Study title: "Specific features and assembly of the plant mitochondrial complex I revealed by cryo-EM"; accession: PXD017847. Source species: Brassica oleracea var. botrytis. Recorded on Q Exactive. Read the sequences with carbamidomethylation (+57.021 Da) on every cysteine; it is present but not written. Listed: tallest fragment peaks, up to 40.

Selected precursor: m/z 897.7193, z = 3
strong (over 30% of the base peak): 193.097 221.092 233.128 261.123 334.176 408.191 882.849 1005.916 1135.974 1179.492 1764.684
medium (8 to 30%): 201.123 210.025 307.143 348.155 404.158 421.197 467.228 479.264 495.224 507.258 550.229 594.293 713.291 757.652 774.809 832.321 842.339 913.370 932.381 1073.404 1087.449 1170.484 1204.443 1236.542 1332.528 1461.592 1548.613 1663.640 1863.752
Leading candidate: GYISPYFVTDSEKMCAEYENCK [near certain]
Precursor mass error: +0.8 ppm; Bond coverage: 18 of 21; Neutral mass: 2690.136 Da; Order taken from the database: G1-Y2, S4-P5, C21-K22
Labelled peaks:
193.097  a2
201.123  int IS
221.092  b2
233.128  int PY-CO
261.123  int PY
307.143  y2
334.176  b3
348.155  int SPY
404.158  y3-NH3
408.191  int PYF
495.224  int SPYF
507.258  int PYFV
550.229  y4
713.291  y5
774.809  y12(2+)
832.321  y13(2+)
842.339  y6
882.849  y14(2+)
913.370  y7
932.381  y15(2+)
1005.916  y16(2+)
1073.404  y8
1087.449  y17(2+)
1135.974  b19(2+)
1170.484  y19-H2O(2+)
1179.492  y19(2+)
1204.443  y9
1332.528  y10
1461.592  y11
1548.613  y12
1663.640  y13
1764.684  y14
1863.752  y15